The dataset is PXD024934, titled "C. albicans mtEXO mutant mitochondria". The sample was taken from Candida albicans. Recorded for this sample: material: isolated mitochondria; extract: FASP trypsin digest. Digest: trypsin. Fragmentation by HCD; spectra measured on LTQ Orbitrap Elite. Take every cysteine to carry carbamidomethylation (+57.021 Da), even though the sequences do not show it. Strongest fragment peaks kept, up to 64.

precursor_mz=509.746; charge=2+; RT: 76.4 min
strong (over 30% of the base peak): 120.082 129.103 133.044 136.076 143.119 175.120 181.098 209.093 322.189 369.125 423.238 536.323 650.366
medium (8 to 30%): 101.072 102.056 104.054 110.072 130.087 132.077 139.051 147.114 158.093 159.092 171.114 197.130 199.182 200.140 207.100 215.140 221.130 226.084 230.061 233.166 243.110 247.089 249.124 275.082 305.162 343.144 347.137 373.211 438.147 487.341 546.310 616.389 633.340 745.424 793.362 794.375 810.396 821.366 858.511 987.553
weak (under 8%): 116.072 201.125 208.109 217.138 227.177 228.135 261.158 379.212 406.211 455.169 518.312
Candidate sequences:
1. [-17.0265]-QPCNITFR, probability 0.99
PTMs: cyclisation to pyroglutamate on the N-terminus
Monoisotopic mass: 1017.4702 Da
Protein: Pyruvate dehydrogenase E1 component subunit beta (PDB1, Q5A5V6)
Residues: 157-164
Fragment matches:
Q immonium 101.07
F immonium 120.08
C(cam) immonium 133.04
y1-NH3 158.09
y1 175.12
a2 181.10
int IT-H2O 197.13
int NI-CO 200.14
b2 209.09
int IT 215.14
int TF-CO 221.13
int NI 228.14
int CN-CO 247.09
int TF 249.12
int CN 275.08
y2-NH3 305.16
y2 322.19
b3 369.13
y3-NH3 406.21
y3 423.24
y4-H2O 518.31
y4 536.32
y5-NH3 633.34
y5 650.37
y6 810.40